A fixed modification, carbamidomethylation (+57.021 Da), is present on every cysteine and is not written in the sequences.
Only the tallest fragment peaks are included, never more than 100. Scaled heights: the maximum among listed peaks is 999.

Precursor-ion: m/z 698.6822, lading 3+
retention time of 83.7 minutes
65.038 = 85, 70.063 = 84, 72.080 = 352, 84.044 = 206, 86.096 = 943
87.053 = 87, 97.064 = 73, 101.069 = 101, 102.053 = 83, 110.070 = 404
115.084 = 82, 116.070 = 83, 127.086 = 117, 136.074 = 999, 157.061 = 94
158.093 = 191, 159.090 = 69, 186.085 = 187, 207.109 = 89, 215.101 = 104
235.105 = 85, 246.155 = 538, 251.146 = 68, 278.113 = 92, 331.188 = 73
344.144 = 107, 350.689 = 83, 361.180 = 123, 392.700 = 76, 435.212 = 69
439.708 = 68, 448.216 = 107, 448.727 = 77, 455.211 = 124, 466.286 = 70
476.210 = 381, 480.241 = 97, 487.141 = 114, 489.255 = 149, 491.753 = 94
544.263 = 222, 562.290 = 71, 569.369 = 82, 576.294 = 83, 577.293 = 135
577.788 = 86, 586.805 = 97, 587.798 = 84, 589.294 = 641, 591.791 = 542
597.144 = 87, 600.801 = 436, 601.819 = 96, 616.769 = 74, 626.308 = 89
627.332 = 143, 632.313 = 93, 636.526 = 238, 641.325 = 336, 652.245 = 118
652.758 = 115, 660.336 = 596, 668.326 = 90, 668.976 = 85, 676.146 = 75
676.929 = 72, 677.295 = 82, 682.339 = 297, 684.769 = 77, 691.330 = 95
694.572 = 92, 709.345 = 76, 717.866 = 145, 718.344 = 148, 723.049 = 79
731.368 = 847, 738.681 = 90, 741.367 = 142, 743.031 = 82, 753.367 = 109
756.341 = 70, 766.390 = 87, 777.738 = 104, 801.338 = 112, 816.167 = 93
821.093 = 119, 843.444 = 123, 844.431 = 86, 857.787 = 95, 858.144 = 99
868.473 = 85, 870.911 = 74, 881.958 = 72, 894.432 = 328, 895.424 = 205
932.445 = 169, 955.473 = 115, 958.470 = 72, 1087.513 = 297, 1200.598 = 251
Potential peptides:
#1 NAFRPGTVDELYAALDDAR - 99%
Elemental formula: C91H140N26O31; Explained intensity: 57%; Bond coverage: 12 of 18; Species: Haloferax mediterranei; Measured neutral mass: 2093.025 Da
Assigned peaks: imm P 70.06, imm V 72.08, imm E-18 84.04, imm L/I 86.10, imm E 102.05, imm Y 136.07, a2 158.09, b2 186.09, int VD 215.10, int YA 235.11, y2 246.16, int VDE 344.14, y3 361.18, y4 476.21, b4 489.26, b10^2 544.26, y5 589.29, b11-18^2 591.79, b11^2 600.80, y6 660.34, b12^2 682.34, b13-17^2 709.35, b13^2 717.87, y7 731.37, b14^2 753.37, b8 843.44, y8 894.43, b9 958.47, b10 1087.51, b11 1200.60

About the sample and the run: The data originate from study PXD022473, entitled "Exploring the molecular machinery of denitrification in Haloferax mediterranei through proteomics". Species: Haloferax mediterranei ATCC 33500. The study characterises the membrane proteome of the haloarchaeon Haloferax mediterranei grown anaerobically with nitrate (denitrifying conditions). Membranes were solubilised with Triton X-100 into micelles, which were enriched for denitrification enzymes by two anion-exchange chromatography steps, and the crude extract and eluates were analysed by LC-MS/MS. The enzyme used for digestion was trypsin. Method used for fragmentation: CID.